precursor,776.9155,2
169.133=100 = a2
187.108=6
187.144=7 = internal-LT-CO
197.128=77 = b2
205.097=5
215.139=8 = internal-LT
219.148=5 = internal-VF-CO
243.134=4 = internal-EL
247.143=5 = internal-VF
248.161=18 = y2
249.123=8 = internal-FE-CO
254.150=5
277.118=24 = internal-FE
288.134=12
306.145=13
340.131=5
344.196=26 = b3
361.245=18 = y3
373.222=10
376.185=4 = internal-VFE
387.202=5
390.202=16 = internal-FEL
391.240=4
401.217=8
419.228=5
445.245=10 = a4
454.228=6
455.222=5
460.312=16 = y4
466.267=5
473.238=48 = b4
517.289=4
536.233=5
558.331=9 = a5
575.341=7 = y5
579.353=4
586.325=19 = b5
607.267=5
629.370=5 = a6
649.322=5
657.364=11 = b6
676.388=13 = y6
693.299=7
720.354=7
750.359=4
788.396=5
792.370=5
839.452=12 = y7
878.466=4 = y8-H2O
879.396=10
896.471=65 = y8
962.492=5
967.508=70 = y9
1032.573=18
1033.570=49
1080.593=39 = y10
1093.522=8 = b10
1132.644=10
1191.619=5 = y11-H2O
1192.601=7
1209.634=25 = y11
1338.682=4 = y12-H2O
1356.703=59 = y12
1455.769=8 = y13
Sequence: PVFELAGYTDVLTK, confident
Modifications: none
Molecular formula: C73H113N15O22
Monoisotopic mass: 1551.8185 Da
Precursor mass error: -1.3 ppm
Share of listed intensity explained: 76%
Bonds covered: 12 of 13
Species: Aquifex aeolicus
Precursor neutral mass: 1551.816 Da

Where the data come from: Derived from Aquifex aeolicus. Sample conditions: strain: VF5; material: cells; medium: SME mineral medium with thiosulfate under H2/CO2; time: late exponential phase; extract: total protein extract (5% SDS), S-Trap digestion. The digesting enzyme was trypsin. Fragmentation: HCD; instrument: Q Exactive.